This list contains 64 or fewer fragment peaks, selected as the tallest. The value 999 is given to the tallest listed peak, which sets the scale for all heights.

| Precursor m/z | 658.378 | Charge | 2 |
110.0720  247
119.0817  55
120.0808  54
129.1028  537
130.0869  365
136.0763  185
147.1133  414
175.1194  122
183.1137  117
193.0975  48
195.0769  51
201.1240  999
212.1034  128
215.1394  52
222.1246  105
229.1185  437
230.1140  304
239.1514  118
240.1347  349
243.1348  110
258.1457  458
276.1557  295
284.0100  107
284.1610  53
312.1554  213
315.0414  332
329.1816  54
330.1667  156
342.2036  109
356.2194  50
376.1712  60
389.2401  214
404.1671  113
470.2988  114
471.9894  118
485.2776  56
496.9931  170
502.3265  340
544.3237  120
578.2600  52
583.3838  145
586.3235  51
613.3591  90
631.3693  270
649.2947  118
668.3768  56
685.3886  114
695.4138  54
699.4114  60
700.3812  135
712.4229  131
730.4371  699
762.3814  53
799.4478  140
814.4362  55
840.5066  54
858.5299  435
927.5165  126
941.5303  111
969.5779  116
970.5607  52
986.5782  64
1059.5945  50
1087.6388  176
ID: DLTQKVELLEK - 99%
Calculated mass: 1314.7395 Da; Backbone bonds with an ion: 9 of 10; Observed mass: 1314.741 Da; Order not fixed by the main ion series: D1-L2
Assignments:
| m/z | ion |
|---|---|
| 201.1240 | a2 |
| 730.4371 | y6 |
| 129.1028 | y1-H2O |
| 258.1457 | y2-H2O |
| 229.1185 | b2 |
| 858.5299 | y7 |
| 147.1133 | y1 |
| 130.0869 | y1-NH3 |
| 502.3265 | y4 |
| 230.1140 | TQ internal |
| 276.1557 | y2 |
| 631.3693 | y5 |
| 389.2401 | y3 |
| 312.1554 | b3-H2O |
| 1087.6388 | y9 |
| 330.1667 | b3 |
| 712.4229 | y6-H2O |
| 212.1034 | TQ-H2O internal |
| 927.5165 | b8 |
| 544.3237 | y9++ |
| 470.2988 | KVEL internal |
| 685.3886 | b6 |
| 243.1348 | EL internal |
| 342.2036 | VEL internal |
| 613.3591 | y5-H2O |
| 814.4362 | b7 |
| 215.1394 | LT internal |
| 586.3235 | b5 |
| 356.2194 | ELL internal |

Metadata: Taxonomy: Homo sapiens. The peptides come from proteins digested with trypsin. The spectra were recorded with HCD fragmentation.